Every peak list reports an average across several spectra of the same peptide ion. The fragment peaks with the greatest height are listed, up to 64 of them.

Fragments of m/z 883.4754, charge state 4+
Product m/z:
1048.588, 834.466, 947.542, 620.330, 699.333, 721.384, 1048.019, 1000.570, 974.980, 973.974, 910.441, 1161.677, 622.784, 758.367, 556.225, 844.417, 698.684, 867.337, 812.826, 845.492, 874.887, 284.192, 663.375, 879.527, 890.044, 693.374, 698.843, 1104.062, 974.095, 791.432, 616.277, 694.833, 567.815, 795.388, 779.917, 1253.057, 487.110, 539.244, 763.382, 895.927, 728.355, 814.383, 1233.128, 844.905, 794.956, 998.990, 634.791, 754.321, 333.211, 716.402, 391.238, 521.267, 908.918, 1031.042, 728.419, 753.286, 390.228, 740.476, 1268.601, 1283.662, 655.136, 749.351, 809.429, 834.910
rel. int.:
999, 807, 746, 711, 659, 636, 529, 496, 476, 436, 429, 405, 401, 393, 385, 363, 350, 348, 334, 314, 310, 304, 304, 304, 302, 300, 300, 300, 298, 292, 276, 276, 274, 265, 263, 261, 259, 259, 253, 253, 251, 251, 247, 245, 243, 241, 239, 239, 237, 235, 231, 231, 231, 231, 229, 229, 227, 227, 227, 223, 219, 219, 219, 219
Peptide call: SWSFYRAGIAEFVATFLFLYITILTVMGVSK
Confidence: good
Close rivals: n/a
Modifications: none
Chemical formula: C172H256N36O42S
Share of listed intensity explained: 40%
From protein: Aquaporin PIP1-2 (PIP1-2, Q9XF59)
Peak assignments:
333.211 y3
390.228 y4
521.267 y5
620.330 y6
721.384 y7
834.466 y8
947.542 y9
1048.588 y10
1161.677 y11
1268.601 b11
634.791 b11++
973.974 b17++
1104.062 b19++
1000.570 y18-NH3++
699.333 b12-H2O++
749.351 b13-NH3++
834.910 b15-H2O++
908.918 b16-NH3++
1233.128 b21-H2O++
1283.662 b22-H2O++

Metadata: Sample origin: Zea mays. Fragmentation was done with CID.